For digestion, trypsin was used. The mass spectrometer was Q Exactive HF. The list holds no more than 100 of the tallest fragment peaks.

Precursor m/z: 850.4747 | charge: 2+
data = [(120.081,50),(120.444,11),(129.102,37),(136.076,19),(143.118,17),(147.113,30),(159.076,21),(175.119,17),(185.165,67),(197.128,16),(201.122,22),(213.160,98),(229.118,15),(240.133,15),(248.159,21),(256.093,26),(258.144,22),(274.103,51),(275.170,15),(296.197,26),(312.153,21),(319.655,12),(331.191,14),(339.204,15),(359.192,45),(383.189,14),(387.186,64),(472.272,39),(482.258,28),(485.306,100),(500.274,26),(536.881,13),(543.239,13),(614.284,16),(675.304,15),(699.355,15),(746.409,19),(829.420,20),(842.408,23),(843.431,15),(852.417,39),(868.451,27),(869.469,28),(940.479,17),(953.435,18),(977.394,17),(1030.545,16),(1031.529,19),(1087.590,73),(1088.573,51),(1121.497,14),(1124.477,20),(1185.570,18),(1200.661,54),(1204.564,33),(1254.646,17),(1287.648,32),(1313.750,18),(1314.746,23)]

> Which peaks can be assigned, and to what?
mz,ion
147.113,y1 +K
275.170,y2 +Q
485.306,y4 +PI
746.409,y6 +NF
1087.590,y10
1200.661,y11 +L
1313.750,y12 +I
159.076,b2 +GT
274.103,b3 +D
387.186,b4 +I
500.274,b5 +I
129.102,y1-18
258.144,y2-17
256.093,b3-18
482.258,b5-18
359.192,a4
472.272,a5
339.204,internal PIQ
120.081,imm(F)
1314.746,y12 M+1

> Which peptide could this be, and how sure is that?
GTDIILGGNINFPIQK (confidence 99%)

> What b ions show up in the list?
b2, b3, b4 and b5.

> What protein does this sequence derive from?
Protein translocase subunit SecA (CAUS1442_LOCUS10256, A0A7R9ZPN4), residues 487 to 502.